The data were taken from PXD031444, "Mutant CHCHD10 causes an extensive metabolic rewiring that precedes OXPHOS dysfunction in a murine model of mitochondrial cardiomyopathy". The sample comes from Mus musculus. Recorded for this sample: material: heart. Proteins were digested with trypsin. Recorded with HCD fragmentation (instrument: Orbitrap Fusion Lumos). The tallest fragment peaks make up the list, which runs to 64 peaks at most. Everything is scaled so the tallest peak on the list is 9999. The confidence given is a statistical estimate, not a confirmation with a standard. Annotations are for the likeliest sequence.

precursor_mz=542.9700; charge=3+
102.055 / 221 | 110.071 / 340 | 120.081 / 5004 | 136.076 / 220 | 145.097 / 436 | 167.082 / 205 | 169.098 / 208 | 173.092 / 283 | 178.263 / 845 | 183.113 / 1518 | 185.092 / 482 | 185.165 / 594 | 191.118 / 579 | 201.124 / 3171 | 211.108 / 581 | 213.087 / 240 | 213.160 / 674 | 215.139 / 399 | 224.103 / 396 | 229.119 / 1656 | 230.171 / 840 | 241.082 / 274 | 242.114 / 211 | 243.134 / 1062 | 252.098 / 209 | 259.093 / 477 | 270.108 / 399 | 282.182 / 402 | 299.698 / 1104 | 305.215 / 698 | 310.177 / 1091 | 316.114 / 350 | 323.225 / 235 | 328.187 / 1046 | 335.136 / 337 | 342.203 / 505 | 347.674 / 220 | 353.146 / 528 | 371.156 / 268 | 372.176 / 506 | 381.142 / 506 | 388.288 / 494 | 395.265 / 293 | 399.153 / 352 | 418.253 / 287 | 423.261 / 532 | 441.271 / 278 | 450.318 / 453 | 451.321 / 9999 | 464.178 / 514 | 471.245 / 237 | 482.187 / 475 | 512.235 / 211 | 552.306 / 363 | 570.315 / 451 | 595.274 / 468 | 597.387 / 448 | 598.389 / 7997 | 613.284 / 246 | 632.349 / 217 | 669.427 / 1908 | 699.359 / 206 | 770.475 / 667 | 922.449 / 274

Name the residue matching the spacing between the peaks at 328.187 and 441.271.
The two peaks differ by 113.084; this matches leucine or isoleucine (L/I), residue mass 113.084.

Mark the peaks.
102.055,a1
120.081,immonium F
145.097,TA-CO internal
173.092,TA internal
185.165,VL-CO internal
201.124,a2
211.108,b2-H2O
213.160,VL internal
215.139,LE-CO internal
229.119,b2
241.082,EE-H2O internal
243.134,LE internal
259.093,EE internal
299.698,y2^2
305.215,intact tag
310.177,b3-H2O
316.114,EEG internal
328.187,b3
342.203,VLE internal
372.176,LEE internal
423.261,b4-H2O
441.271,b4
451.321,y1
471.245,VLEE internal
552.306,b5-H2O
570.315,b5
598.389,y2
669.427,y3
699.359,b6
770.475,y4

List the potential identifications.
  EVVLEEGTTAFK(+304.21) - confident, 99%

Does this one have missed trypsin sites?
There are none.

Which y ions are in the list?
y1, y2, y3 and y4.